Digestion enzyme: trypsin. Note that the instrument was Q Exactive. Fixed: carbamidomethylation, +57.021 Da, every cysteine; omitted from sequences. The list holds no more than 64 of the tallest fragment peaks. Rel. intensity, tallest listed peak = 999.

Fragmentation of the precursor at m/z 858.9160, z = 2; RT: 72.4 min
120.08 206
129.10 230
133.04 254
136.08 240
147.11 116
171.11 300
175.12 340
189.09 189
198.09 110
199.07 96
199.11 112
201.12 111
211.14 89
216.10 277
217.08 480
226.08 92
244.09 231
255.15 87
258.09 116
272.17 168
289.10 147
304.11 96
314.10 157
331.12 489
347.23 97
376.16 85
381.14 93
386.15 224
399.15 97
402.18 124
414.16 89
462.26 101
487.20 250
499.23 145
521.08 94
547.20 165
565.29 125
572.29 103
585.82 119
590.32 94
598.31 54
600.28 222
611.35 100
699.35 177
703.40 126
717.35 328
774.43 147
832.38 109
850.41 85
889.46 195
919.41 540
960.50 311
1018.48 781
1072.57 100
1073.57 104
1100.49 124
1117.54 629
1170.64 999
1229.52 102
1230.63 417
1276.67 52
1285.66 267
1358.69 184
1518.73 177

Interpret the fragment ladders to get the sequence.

Given a precursor m/z of 858.9160 and a charge of 2+, the neutral mass equals 1715.817 Da.

y ladder as read from the C-terminus, with water plus a proton (19.018) as the base:
y1 175.12: +156.10 = R
y2 272.17: +97.05 = P
y(n) 717.35: +445.18 = unidentified residues
y(n) 832.38: +115.03 = D
y(n) 919.41: +87.03 = S
y(n) 1018.48: +99.07 = V
y(n) 1117.54: +99.06 = V
y(n) 1230.63: +113.09 = L/I
y(n) 1358.69: +128.06 = Q
y(n) 1518.73: +160.04 = C(+57.02)
Delta mass, final y ion to intact peptide (MH+): 198.09 = a gap that may be P + T (this step gives no order)

The b series goes from the N-terminus, and its starting value is a proton (1.007):
b2 199.11: +198.10 = a gap that may be P + T (this step gives no order)
b4 487.20: +288.09 = a gap that may be C(+57.02) + Q (this step gives no order)
b5 600.28: +113.08 = L/I
b6 699.35: +99.07 = V

Partial sequence: <198.10>CQLVVSD<445.18>PR. Each L may be isoleucine.

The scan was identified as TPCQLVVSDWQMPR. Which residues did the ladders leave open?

198.10 Da is TP, whose residues add up to 198.100.
445.18 Da is WQM, whose residues add up to 445.178.
Calculated mass 1715.812 Da; observed 1715.817 Da.

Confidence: 0.99
Peak identities: 133.04 -> imm. C(cam) | 171.11 -> a2 | 175.12 -> y1 | 199.11 -> b2 | 255.15 -> y2-17 | 272.17 -> y2 | 386.15 -> int(PCQ) | 402.18 -> int(CQL) | 487.20 -> b4 | 499.23 -> int(PCQL) | 572.29 -> a5 | 600.28 -> b5 | 699.35 -> b6 | 717.35 -> y5 | 832.38 -> y6 | 850.41 -> p-17^2 | 919.41 -> y7 | 1018.48 -> y8 | 1117.54 -> y9 | 1230.63 -> y10 | 1358.69 -> y11 | 1518.73 -> y12